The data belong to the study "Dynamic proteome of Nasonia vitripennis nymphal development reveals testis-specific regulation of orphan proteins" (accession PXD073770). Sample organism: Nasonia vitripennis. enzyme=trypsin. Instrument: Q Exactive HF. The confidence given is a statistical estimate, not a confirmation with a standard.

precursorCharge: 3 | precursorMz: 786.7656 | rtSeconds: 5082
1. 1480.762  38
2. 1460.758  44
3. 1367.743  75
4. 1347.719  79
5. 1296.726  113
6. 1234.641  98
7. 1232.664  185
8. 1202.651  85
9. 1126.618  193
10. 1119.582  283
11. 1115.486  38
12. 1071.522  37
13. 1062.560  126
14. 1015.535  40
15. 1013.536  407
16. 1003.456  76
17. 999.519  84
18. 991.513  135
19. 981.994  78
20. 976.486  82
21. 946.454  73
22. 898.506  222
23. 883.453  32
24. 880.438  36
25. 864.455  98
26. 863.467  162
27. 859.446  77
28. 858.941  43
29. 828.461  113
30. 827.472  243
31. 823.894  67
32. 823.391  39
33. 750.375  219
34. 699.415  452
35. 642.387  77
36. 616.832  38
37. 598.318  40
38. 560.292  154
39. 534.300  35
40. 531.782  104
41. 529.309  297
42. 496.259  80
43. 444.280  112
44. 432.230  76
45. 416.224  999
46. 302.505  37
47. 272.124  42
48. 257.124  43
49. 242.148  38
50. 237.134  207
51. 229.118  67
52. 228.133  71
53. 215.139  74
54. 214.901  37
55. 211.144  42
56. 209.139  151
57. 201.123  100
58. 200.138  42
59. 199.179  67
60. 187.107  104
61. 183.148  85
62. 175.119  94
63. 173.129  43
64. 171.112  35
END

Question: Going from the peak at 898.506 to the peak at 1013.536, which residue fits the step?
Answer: The separation is 115.030, consistent with aspartate (D) at residue mass 115.027.

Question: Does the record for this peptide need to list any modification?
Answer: None.

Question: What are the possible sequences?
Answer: HVPSITDIQAGLLDAQGLLPGSR
Reliability: almost certain, 99%
Next best: none in contention

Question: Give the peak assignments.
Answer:
y1	175.119
y4	416.224
y5	529.309
y6	642.387
y7	699.415
y8	827.472
y9	898.506
y10	1013.536
y11	1126.618
y13	1296.726
y14	1367.743
b2	237.134
b5	534.300
b7	750.375
b8	863.467
b8++	432.230
b9	991.513
b9++	496.259
b10	1062.560
b10++	531.782
b11	1119.582
b11++	560.292
b12	1232.664
b12++	616.832
b14	1460.758
b17++	858.941
a2	209.139
internal GL	171.112
internal SI-CO	173.129
internal LP-CO	183.148
internal SI	201.123
internal LP	211.144
internal IT	215.139
internal DI	229.118
internal IQ	242.148
internal QAG	257.124
b17++ M+1	859.446